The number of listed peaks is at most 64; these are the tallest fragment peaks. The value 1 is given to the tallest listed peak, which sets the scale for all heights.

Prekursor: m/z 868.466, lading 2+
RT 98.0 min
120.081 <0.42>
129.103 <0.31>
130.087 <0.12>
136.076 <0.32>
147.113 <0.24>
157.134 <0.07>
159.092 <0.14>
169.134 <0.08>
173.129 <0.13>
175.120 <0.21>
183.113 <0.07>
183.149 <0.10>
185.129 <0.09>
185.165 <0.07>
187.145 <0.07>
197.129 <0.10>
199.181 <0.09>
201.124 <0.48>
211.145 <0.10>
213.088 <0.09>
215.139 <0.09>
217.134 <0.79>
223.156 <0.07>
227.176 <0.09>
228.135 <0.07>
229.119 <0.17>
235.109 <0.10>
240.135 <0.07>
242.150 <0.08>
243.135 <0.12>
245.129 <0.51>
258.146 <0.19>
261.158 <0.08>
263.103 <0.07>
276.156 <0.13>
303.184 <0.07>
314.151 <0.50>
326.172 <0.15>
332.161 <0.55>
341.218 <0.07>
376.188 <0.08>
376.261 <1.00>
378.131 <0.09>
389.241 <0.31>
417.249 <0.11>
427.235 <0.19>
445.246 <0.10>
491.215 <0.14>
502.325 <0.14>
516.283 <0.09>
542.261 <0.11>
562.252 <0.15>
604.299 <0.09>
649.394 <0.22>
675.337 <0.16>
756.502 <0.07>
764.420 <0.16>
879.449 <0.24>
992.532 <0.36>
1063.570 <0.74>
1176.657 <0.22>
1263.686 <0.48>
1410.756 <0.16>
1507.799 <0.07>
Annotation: 217.13 (int. PF-CO); 1063.57 (y9); 332.16 (int. PFS); 245.13 (int. PF); 314.15 (int. PFS-H2O); 1263.69 (y11); 201.12 (a2); 120.08 (imm(F)); 992.53 (y8); 129.10 (y1-H2O); 389.24 (y3); 879.45 (y7); 147.11 (y1); 649.39 (y5); 1176.66 (y10); 258.15 (y2-H2O); 229.12 (b2); 764.42 (y6); 1410.76 (y12); 326.17 (b3); 491.22 (int. LDDF); 502.33 (y4); 276.16 (y2); 130.09 (y1-NH3); 243.14 (int. LE); 542.26 (b5-H2O); 445.25 (int. LPFS); 235.11 (int. FS); 211.15 (int. LP); 183.15 (int. LP-CO); 227.18 (int. IL); 185.13 (int. IA); 199.18 (int. IL-CO); 516.28 (int. PFSIA); 378.13 (int. DDF); 215.14 (int. LE-CO); 376.19 (int. DFI); 1507.80 (y13); 157.13 (int. IA-CO); 263.10 (int. DF)
Hits:
#1 DLPFSIALDDFILEK, almost certain, 99%
Formula: C82H126N16O25; Bonds covered: 13 of 14; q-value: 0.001; Observed mass: 1734.917 Da

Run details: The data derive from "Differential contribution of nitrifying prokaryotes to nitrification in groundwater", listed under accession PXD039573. The sample: material: groundwater filter biomass (0.2 µm); setting: karstic carbonate rock aquifer groundwater; extract: phenol-chloroform protein extract, in-gel tryptic digest. Protein cleavage by trypsin. These are HCD spectra acquired on Q Exactive HF.